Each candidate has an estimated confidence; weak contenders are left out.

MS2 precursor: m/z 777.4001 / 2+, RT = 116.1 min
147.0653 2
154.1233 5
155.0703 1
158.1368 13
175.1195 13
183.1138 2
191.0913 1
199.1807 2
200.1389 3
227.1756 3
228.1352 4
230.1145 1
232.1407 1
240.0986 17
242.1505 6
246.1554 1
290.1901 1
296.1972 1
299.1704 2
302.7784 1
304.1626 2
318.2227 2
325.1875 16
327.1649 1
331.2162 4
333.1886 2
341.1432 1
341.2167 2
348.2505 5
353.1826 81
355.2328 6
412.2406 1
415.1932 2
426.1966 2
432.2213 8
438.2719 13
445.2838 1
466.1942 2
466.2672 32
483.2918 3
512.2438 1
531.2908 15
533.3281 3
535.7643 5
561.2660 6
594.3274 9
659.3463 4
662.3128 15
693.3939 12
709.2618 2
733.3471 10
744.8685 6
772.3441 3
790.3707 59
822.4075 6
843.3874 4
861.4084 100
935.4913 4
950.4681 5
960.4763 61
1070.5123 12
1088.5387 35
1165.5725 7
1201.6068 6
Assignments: 175.1195 (y1); 199.1807 (internal LL-CO); 200.1389 (internal QV-CO); 227.1756 (internal LL); 228.1352 (internal QV); 230.1145 (internal GAT); 240.0986 (b2); 242.1505 (internal QL); 299.1704 (internal QVA); 304.1626 (y2); 325.1875 (a3); 341.2167 (internal LQV); 353.1826 (b3); 355.2328 (internal QLL); 415.1932 (y3-NH3); 432.2213 (y3); 438.2719 (a4); 466.2672 (b4); 483.2918 (internal QLLQ); 535.7643 (y10-H2O^2+); 561.2660 (y4); 594.3274 (b5); 662.3128 (y5); 693.3939 (b6); 733.3471 (y6); 790.3707 (y7); 861.4084 (y8); 960.4763 (y9); 1088.5387 (y10)
Top hit: [Gln->pyro-Glu]-QQLLQVAGATEQER
Confidence: high
Mods: cyclisation to pyroglutamate on the N-terminus; Monoisotopic mass: 1552.7845 Da; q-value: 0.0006; Source protein: RING-type E3 ubiquitin transferase (CHLRE_02g142286v5, A0A2K3E4D2); Location: 722-735; Species: Chlamydomonas reinhardtii; Precursor neutral mass: 1552.786 Da

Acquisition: Species of origin: Chlamydomonas reinhardtii. The protease here was trypsin. Instrument | Q Exactive HF.